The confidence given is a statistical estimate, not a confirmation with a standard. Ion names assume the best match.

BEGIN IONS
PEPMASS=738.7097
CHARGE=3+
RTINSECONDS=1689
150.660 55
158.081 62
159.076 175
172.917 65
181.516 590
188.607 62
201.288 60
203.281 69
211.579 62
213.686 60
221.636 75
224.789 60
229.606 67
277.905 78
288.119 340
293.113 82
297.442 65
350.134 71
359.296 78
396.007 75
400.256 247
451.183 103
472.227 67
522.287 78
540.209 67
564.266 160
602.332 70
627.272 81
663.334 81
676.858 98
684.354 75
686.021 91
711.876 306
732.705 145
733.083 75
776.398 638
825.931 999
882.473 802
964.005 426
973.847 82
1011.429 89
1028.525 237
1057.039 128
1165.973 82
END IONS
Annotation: y4 = 400.256, y13^2 = 711.876, y14^2 +E = 776.398, y15^2 +V = 825.931, y16^2 +L = 882.473, y17^2 +Y = 964.005, y18^2 +E = 1028.525, y18^3 = 686.021, y19^2 +G = 1057.039, b2 +TG = 159.076, b3 +E = 288.119, b4 +Y = 451.183, b5 +L = 564.266, b6 +V = 663.334, precursor-H2O^3 = 732.705, int(EY) = 293.113, int(GEY) = 350.134
ID: TGEYLVEASTRHDLNQPGVK
How sure: 0.90
Formula: C95H152N28O33
Share of listed intensity explained: 67%
Backbone bonds with an ion: 8 of 19
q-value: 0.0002
Observed mass: 2213.107 Da
Residues the ladder does not order: A8-Q16, P17-K20

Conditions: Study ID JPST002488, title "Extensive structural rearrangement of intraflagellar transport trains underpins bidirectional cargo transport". Biological source: Chlamydomonas reinhardtii. Recorded for this sample: strain: CC-4422 (dhc1b-3, mt+); genotype: dhc1b-3 temperature-sensitive dynein-2 heavy chain mutant; material: cilia; treatment: 34 °C for 10 hours, in situ DSSO cross-linking; medium: Tris-acetate-phosphate (TAP); extract: DSSO cross-linked peptides, size exclusion chromatography fraction; fraction: SEC C4. Digestion protease: trypsin. Source instrument: Orbitrap Eclipse.